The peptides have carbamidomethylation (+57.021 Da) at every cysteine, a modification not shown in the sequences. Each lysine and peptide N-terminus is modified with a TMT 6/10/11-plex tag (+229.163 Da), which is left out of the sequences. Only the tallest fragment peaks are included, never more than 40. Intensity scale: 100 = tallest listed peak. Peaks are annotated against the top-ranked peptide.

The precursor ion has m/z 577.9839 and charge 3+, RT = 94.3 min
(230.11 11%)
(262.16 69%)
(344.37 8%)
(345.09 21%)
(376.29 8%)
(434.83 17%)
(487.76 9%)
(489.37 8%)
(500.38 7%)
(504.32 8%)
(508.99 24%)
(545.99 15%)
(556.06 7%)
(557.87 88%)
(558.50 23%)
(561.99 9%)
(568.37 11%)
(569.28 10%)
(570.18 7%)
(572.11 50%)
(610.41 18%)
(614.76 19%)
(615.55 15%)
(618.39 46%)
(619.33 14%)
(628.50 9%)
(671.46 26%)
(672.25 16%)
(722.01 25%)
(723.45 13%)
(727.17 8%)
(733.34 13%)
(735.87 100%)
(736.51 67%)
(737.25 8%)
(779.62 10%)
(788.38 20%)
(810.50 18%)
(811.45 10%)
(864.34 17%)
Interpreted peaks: 735.87 b10 2+, 557.87 b7 2+, 262.16 y2, 572.11 prec-H2O 3+, 618.39 y5, 671.46 b9 2+, 614.76 b8 2+, 610.41 b3-NH3, 864.34 y7, 434.83 b5 2+, 619.33 y5 isotope, 733.34 y6, 723.45 b4-NH3, 779.62 b11 2+, 504.32 y4, 727.17 b10-H2O 2+, 500.38 b6 2+
Interpretation: RLQLQMDNLESR (confidence 0.99)
Modifications: only the fixed ones
Monoisotopic mass: 1730.9300 Da
Cleavages seen: 7 of 11
Observed mass: 1730.930 Da
Stretches of unproven order: R1-Q5

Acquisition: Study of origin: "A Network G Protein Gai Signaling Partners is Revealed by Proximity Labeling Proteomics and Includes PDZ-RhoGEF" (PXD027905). The biological source of the sample is Homo sapiens. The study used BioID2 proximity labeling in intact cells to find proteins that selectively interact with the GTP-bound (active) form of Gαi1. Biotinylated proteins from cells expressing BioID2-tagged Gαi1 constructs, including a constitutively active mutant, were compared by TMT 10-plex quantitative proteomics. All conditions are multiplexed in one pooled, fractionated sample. The sample was digested using trypsin. Fragmentation by CID; spectra measured on Orbitrap Fusion. Fragment tolerance: 0.5 m/z.